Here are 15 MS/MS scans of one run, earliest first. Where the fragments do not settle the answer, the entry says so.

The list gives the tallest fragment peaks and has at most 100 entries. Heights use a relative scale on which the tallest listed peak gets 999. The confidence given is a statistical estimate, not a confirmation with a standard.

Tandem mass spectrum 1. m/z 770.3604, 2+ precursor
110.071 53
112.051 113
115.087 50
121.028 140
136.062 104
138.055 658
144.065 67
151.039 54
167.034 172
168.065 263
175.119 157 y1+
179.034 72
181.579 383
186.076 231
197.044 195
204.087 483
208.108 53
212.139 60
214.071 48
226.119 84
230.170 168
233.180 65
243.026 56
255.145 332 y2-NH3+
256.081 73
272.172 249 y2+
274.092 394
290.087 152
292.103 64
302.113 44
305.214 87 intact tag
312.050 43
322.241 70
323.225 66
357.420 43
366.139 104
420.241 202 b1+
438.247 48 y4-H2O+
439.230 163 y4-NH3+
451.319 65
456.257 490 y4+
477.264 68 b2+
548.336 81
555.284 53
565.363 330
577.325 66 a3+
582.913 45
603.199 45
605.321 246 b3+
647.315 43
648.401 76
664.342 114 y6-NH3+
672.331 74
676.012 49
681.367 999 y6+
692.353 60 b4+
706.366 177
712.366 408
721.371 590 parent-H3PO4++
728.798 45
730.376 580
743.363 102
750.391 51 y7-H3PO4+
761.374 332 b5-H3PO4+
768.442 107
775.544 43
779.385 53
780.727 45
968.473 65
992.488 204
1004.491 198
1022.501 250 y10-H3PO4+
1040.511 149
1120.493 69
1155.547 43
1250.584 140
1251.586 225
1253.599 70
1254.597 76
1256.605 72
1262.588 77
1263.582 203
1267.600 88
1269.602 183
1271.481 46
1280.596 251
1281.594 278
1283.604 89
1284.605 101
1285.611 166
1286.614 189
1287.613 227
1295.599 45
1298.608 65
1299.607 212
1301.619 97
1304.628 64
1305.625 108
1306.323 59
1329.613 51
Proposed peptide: (tmtpro)-DGQSS(ph)PQPSPR
ID confidence: near certain
Mods: a TMTpro tag on the N-terminus and phosphorylation on S5
Molecular formula: C54[13C]7H100N17[15N]2O25P
Share of listed intensity explained: 29%

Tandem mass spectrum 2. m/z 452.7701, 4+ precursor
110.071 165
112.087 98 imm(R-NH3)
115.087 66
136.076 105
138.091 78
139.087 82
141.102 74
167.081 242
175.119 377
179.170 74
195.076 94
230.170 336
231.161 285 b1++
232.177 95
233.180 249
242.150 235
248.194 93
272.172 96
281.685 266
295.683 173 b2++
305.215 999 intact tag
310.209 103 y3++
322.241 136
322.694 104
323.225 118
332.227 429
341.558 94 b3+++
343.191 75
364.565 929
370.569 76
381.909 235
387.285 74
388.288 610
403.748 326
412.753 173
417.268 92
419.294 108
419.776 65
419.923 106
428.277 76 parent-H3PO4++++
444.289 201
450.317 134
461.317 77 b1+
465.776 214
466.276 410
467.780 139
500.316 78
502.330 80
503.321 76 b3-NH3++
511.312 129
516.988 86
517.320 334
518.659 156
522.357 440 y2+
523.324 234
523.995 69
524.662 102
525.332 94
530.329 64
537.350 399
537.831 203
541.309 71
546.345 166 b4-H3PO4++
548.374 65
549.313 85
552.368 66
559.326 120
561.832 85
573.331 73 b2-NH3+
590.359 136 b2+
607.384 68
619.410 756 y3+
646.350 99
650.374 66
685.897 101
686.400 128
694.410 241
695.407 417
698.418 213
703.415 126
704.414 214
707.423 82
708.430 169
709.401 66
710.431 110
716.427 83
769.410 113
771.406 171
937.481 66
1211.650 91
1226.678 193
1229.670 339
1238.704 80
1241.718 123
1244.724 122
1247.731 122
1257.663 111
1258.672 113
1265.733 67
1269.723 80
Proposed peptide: (tmtpro)-REK(tmtpro)S(ph)PAK(tmtpro)
ID confidence: very likely
Mods: a TMTpro tag on the N-terminus, a TMTpro tag on K3, phosphorylation on S4 and a TMTpro tag on K7
Molecular formula: C58[13C]21H138N15[15N]6O23P
Share of listed intensity explained: 20%

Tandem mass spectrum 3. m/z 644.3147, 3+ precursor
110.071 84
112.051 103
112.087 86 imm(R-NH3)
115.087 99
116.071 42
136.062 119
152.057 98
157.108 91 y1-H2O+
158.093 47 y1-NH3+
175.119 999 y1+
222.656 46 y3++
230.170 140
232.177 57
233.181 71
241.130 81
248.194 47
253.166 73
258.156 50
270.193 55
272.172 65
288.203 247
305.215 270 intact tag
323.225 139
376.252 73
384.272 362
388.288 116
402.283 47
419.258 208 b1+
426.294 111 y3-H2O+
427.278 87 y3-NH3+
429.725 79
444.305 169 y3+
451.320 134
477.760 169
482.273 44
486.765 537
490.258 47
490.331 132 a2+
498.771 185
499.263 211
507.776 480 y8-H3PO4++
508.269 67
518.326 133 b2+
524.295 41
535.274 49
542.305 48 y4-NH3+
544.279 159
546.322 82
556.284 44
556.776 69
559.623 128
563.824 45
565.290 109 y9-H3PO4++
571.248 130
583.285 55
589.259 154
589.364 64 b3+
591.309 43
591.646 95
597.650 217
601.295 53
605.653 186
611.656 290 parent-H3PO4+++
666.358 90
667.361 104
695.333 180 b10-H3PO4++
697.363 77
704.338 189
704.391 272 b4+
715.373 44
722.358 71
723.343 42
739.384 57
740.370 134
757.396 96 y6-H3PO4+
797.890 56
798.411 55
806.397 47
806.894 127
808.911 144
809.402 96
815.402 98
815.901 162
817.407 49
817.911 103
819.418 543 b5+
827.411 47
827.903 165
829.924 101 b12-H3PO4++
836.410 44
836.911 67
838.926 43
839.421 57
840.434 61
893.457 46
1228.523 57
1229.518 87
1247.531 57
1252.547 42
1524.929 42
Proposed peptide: (tmtpro)-NVADDTRS(ph)EDLRR
ID confidence: likely
Other possibilities: (tmtpro)-NVADDT(ph)RSEDLRR (long shot)

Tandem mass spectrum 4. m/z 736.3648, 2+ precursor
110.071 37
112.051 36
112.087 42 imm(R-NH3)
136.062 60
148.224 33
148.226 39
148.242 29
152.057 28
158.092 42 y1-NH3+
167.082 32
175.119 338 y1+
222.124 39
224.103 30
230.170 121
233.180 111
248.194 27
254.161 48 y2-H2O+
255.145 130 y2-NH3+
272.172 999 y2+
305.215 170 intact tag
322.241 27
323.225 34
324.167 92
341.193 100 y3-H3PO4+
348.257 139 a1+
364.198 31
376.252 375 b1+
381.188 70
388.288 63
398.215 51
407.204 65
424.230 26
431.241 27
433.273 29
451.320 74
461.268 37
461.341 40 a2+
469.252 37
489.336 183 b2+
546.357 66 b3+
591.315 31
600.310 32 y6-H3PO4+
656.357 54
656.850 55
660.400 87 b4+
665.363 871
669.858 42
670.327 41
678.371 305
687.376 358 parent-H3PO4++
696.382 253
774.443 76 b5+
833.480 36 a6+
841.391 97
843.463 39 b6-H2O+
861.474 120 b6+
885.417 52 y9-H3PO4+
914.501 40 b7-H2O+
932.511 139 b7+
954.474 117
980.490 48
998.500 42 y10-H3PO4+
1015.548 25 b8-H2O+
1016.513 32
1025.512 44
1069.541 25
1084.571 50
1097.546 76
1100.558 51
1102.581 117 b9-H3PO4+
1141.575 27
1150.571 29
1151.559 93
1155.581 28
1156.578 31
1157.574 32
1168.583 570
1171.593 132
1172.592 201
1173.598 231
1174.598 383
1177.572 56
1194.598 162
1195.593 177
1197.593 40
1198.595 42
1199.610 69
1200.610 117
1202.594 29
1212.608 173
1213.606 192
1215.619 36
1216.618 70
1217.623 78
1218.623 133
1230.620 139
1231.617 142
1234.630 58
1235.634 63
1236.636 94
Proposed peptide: (tmtpro)-AIGNNSATS(ph)PR
ID confidence: near certain
Mods: a TMTpro tag on the N-terminus and phosphorylation on S9
Molecular formula: C51[13C]7H100N17[15N]2O23P
Share of listed intensity explained: 35%

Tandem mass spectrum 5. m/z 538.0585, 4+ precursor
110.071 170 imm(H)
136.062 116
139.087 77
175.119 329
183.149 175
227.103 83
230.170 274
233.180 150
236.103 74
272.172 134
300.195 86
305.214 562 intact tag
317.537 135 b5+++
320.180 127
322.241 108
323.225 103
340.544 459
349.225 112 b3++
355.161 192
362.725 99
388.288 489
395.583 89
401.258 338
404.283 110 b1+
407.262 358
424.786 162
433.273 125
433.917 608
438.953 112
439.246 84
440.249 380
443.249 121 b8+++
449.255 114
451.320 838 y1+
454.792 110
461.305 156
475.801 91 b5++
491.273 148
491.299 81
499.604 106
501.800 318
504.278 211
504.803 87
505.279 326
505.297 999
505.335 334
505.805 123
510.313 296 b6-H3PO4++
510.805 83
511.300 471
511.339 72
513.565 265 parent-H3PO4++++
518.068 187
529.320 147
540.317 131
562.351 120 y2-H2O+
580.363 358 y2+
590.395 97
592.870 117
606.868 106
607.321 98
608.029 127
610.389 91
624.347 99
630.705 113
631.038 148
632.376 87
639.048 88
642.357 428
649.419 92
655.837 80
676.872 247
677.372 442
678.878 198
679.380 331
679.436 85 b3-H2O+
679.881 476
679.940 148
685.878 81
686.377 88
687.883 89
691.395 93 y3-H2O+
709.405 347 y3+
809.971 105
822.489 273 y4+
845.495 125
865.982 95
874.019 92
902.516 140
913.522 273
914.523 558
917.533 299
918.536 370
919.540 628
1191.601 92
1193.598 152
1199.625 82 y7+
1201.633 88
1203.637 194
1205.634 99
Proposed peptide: (tmtpro)-VHRPRS(ph)PILEEK(tmtpro)
ID confidence: near certain
Mods: a TMTpro tag on the N-terminus, phosphorylation on S6 and a TMTpro tag on K12
Molecular formula: C80[13C]14H160N23[15N]4O27P
Share of listed intensity explained: 20%

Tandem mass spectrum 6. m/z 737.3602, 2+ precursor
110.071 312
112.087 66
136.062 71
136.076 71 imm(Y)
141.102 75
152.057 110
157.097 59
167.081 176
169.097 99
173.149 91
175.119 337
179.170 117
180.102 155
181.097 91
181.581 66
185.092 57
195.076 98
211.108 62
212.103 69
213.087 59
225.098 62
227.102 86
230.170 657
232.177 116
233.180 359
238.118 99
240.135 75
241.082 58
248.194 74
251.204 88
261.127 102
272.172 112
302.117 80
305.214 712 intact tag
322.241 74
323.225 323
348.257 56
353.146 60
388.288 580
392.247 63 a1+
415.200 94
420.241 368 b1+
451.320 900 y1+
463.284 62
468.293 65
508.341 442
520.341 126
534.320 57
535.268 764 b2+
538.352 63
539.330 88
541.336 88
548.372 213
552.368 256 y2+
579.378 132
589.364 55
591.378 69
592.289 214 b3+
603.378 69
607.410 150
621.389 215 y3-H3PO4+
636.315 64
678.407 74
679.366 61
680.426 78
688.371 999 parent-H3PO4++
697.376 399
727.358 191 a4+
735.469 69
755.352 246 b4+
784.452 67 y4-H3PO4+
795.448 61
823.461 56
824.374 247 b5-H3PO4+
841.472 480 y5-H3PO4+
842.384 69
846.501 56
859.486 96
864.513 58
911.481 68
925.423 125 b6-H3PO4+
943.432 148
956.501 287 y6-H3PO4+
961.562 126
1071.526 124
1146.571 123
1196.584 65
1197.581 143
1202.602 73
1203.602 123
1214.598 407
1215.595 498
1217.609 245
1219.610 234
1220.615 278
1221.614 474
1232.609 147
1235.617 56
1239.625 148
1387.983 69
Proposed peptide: (tmtpro)-DDGYS(ph)TK(tmtpro)
ID confidence: very likely
Other possibilities: (tmtpro)-DDGYST(ph)K(tmtpro) (long shot)
Mods: a TMTpro tag on the N-terminus, phosphorylation on S5 and a TMTpro tag on K7
Molecular formula: C48[13C]14H99N10[15N]4O24P
Share of listed intensity explained: 35%

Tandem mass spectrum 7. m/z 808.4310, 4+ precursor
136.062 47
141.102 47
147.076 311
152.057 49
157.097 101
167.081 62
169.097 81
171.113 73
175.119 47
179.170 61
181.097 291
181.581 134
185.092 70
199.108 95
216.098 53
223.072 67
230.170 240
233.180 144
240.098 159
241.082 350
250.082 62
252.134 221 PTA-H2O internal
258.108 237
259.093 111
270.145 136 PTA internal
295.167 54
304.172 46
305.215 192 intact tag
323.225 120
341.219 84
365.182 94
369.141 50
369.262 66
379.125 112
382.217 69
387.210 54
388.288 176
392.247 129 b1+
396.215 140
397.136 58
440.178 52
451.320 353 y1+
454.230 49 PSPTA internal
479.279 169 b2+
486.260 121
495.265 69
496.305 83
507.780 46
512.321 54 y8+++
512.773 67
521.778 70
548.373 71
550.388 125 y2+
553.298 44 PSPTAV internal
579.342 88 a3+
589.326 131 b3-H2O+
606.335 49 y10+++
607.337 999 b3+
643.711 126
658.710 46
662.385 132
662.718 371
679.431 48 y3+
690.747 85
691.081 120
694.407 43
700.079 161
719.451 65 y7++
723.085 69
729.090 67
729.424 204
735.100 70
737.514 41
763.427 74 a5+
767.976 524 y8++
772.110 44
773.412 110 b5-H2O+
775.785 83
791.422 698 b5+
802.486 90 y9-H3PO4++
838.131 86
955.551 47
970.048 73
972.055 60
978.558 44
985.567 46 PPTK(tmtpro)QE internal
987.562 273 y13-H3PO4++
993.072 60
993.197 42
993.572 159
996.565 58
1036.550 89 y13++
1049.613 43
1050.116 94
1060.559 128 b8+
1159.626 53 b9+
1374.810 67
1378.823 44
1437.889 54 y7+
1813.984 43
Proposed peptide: (tmtpro)-SSQPSPTAVPASDS(ph)PPTK(tmtpro)QEVK(tmtpro)
ID confidence: very likely
Mods: a TMTpro tag on the N-terminus, phosphorylation on S14, a TMTpro tag on K18 and a TMTpro tag on K22
Molecular formula: C119[13C]21H232N29[15N]6O48P
Share of listed intensity explained: 41%

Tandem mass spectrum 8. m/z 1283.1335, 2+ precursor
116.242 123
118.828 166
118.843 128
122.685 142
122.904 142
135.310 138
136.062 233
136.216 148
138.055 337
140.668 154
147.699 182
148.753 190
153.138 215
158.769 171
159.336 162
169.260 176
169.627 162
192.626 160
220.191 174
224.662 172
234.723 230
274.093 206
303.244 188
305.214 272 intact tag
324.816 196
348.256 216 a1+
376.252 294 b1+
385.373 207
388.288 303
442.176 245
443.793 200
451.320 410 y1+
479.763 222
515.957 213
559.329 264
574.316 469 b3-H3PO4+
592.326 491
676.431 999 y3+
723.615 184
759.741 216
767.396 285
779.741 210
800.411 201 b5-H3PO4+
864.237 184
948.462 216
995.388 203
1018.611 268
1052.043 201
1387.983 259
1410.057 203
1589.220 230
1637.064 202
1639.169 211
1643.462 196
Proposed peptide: (tmtpro)-AES(ph)PESSAIESTQSTPQK(tmtpro)
ID confidence: likely
Other possibilities: (tmtpro)-AESPES(ph)SAIESTQSTPQK(tmtpro) (long shot); (tmtpro)-AESPESSAIESTQST(ph)PQK(tmtpro) (long shot)

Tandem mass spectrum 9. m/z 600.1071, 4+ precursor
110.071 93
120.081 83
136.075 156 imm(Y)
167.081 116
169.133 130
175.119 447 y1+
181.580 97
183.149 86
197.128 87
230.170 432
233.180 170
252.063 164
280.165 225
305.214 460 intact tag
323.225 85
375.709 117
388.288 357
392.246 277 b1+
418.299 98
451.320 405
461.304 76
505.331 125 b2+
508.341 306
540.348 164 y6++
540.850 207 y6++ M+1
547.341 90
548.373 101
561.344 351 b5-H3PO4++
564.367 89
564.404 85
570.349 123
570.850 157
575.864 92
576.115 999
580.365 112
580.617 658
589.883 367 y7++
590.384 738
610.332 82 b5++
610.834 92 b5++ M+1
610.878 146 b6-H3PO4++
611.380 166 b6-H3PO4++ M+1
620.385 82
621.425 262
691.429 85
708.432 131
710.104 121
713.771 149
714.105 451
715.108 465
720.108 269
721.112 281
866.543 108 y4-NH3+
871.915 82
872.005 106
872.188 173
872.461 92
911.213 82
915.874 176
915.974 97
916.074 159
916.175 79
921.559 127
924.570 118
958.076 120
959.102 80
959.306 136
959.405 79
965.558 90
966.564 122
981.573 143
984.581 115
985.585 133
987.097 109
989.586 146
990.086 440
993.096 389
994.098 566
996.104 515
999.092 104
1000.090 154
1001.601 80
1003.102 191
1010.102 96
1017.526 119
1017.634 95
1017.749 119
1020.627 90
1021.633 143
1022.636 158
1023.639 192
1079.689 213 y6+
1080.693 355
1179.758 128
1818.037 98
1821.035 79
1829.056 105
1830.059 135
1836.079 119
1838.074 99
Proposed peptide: (tmtpro)-SIK(tmtpro)S(ph)DVPVYLK(tmtpro)R
ID confidence: very likely
Mods: a TMTpro tag on the N-terminus, a TMTpro tag on K3, phosphorylation on S4 and a TMTpro tag on K11
Molecular formula: C88[13C]21H185N20[15N]6O30P
Share of listed intensity explained: 18%

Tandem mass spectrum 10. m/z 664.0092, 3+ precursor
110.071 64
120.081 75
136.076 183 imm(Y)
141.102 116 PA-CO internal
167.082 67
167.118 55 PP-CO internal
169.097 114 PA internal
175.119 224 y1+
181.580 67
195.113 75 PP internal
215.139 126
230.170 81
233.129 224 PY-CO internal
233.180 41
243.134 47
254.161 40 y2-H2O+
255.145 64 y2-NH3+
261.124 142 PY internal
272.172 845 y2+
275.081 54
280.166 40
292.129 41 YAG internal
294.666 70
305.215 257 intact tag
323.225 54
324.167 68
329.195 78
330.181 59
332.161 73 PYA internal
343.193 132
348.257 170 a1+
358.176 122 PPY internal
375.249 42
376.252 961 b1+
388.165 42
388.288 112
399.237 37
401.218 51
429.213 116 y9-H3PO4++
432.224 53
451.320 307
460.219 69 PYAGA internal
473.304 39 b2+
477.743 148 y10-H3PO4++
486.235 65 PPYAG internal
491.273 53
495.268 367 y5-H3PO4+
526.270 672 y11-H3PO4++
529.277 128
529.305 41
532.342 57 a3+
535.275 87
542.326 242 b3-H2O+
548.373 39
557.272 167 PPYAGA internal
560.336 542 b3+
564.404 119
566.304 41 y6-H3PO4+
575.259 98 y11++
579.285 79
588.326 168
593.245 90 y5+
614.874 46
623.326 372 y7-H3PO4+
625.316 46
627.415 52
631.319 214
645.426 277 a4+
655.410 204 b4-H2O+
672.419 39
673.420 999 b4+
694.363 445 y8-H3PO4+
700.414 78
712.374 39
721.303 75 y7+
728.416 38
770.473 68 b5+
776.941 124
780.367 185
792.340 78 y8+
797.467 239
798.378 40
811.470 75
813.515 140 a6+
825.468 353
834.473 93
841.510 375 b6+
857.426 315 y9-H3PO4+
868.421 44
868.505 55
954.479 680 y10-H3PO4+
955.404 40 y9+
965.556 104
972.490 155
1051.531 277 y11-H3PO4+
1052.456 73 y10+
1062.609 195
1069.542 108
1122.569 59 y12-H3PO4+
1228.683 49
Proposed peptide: (tmtpro)-APSLPAPPYAGAPGS(ph)PR
ID confidence: near certain
Mods: a TMTpro tag on the N-terminus and phosphorylation on S15
Molecular formula: C81[13C]7H138N21[15N]2O27P
Share of listed intensity explained: 69%

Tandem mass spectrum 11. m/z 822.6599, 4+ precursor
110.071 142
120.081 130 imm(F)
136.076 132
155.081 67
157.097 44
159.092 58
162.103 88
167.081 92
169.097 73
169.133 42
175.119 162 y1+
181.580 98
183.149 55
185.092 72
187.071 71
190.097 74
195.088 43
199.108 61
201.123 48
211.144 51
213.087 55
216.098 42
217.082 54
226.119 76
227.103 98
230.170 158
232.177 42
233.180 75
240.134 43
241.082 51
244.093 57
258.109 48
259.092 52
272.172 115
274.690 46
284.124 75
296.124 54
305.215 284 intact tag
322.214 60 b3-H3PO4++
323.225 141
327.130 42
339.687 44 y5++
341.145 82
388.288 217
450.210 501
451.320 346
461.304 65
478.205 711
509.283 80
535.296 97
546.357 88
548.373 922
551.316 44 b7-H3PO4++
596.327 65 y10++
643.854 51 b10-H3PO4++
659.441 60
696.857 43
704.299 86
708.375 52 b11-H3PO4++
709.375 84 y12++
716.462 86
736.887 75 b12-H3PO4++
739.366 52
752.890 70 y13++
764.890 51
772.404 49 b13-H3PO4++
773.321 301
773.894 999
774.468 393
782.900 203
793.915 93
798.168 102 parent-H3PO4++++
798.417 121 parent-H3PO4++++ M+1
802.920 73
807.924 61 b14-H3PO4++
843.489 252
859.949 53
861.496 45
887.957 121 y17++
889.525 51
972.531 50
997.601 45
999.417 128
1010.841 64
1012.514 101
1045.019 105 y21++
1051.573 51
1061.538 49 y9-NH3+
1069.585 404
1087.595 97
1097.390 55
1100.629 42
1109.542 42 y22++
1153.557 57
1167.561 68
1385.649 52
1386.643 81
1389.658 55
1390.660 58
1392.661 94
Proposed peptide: (tmtpro)-RLS(ph)LESEGAGEGAAASPELSALEEAFRR
ID confidence: likely
Other possibilities: (tmtpro)-RLSLES(ph)EGAGEGAAASPELSALEEAFRR (long shot)

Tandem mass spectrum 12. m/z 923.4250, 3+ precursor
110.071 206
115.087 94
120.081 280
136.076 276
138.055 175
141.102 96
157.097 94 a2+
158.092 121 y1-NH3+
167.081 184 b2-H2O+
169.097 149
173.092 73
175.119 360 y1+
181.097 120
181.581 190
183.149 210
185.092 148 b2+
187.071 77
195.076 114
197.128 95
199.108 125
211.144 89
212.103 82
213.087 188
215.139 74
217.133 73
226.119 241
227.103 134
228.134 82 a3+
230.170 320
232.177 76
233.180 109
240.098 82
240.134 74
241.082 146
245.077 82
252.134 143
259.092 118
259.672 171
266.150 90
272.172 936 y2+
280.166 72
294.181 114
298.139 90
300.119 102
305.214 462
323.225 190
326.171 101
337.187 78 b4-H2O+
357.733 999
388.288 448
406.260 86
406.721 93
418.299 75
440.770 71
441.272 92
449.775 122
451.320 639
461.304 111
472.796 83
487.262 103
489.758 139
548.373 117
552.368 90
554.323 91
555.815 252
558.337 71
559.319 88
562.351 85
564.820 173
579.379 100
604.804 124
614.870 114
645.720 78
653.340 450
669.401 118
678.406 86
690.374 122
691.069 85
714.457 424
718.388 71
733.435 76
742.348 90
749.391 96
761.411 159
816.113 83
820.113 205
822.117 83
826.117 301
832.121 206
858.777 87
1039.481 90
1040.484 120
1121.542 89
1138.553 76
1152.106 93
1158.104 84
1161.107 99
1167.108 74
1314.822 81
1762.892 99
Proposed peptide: (ac)-AAAVLSGPSAGSAAGVPGGTGGLS(ph)AVS(ph)SGPR
ID confidence: long shot
Other possibilities: (ac)-AAAVLSGPSAGSAAGVPGGTGGLS(ph)AVSS(ph)GPR (long shot)

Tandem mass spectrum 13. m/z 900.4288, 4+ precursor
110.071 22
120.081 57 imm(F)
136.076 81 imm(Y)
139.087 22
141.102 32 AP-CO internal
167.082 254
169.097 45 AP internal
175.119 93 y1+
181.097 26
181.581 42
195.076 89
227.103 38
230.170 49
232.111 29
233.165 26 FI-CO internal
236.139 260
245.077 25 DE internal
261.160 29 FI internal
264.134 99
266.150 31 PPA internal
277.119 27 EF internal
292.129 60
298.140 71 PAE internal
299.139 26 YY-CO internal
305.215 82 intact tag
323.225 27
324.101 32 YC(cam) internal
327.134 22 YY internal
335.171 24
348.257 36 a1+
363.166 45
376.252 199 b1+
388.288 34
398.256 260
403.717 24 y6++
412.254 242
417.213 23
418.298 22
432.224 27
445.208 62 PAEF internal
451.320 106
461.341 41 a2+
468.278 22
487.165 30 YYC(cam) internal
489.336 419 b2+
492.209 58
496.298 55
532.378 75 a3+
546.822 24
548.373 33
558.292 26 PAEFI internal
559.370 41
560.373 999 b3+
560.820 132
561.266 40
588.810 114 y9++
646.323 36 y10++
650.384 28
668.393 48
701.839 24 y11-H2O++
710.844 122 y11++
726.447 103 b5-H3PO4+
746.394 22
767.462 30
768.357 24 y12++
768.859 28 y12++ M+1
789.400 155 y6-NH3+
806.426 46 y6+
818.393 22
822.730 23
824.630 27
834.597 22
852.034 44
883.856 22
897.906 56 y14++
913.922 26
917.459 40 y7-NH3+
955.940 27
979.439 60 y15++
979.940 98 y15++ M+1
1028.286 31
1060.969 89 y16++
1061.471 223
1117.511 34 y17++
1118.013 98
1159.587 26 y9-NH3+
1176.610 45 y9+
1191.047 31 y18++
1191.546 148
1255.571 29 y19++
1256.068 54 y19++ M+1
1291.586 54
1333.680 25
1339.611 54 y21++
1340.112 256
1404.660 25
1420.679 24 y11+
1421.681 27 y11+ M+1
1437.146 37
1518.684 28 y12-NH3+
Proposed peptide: (tmtpro)-ALAPS(ph)PPAEFIYYC(cam)VDEDELQPYTNRR
ID confidence: near certain
Mods: a TMTpro tag on the N-terminus, phosphorylation on S5 and carbamidomethylation on C14
Molecular formula: C152[13C]7H238N37[15N]2O52PS
Share of listed intensity explained: 53%

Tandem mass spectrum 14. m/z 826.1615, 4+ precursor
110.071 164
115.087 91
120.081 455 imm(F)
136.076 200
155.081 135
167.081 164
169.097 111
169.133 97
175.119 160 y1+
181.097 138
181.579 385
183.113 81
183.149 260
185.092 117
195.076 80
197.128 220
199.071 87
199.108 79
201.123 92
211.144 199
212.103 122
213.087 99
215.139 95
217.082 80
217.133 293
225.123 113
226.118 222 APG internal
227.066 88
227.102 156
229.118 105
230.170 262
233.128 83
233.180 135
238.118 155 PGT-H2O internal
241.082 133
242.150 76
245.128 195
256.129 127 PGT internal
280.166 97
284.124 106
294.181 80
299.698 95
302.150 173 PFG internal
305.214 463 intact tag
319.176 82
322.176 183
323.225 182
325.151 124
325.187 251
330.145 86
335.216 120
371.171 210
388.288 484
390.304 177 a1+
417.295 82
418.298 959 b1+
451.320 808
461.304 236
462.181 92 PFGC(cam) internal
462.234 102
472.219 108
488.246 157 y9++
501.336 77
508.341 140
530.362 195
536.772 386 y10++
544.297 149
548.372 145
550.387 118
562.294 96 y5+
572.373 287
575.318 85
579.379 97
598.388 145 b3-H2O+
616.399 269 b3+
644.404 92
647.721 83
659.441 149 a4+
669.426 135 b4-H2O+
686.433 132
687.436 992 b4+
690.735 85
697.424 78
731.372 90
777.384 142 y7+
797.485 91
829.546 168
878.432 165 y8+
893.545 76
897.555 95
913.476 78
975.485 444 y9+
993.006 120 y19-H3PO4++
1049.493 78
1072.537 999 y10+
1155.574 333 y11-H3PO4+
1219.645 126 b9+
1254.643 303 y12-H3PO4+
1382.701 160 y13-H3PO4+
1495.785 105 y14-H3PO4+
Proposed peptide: (tmtpro)-LPTAPFGC(cam)APGTSFLQVT(ph)PPTSQNTTAR
ID confidence: near certain
Mods: a TMTpro tag on the N-terminus, carbamidomethylation on C8 and phosphorylation on T18
Molecular formula: C136[13C]7H227N36[15N]2O47PS
Share of listed intensity explained: 44%

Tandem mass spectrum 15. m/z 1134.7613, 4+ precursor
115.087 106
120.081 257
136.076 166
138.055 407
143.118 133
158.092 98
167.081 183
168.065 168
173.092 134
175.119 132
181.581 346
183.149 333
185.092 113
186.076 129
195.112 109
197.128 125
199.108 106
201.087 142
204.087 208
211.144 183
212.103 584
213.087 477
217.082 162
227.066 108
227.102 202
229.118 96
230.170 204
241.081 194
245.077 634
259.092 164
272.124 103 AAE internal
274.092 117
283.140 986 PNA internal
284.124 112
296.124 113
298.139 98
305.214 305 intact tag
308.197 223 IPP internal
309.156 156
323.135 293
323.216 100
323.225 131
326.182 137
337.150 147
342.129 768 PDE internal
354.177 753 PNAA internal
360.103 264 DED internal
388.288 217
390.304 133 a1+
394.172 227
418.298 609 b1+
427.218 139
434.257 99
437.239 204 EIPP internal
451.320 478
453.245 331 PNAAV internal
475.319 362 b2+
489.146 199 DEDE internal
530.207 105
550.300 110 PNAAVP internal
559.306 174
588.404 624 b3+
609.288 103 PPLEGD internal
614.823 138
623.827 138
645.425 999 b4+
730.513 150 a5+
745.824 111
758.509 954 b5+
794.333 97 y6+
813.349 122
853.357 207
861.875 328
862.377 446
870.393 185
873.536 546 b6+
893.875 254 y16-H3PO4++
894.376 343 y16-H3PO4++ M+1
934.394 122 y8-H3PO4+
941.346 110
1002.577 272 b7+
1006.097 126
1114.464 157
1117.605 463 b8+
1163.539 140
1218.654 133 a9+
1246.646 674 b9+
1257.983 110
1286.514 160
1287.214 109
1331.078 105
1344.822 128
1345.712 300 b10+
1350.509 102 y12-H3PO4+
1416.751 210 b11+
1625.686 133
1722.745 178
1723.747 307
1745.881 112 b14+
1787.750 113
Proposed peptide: (tmtpro)-LGLGIDEDEVAAEEPNAAVPDEIPPLEGDEDAS(ph)RM(ox)EEVD
ID confidence: very likely
Mods: a TMTpro tag on the N-terminus, phosphorylation on S33 and oxidation on M35
Molecular formula: C181[13C]7H297N44[15N]2O79PS
Share of listed intensity explained: 48%

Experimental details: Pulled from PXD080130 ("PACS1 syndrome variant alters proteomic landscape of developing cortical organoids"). Organism: Homo sapiens. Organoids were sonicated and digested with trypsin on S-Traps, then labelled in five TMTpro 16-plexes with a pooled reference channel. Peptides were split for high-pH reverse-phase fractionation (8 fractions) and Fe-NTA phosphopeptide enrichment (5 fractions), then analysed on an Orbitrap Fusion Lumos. The enzyme used for digestion was trypsin. These are HCD spectra acquired on Orbitrap Fusion Lumos.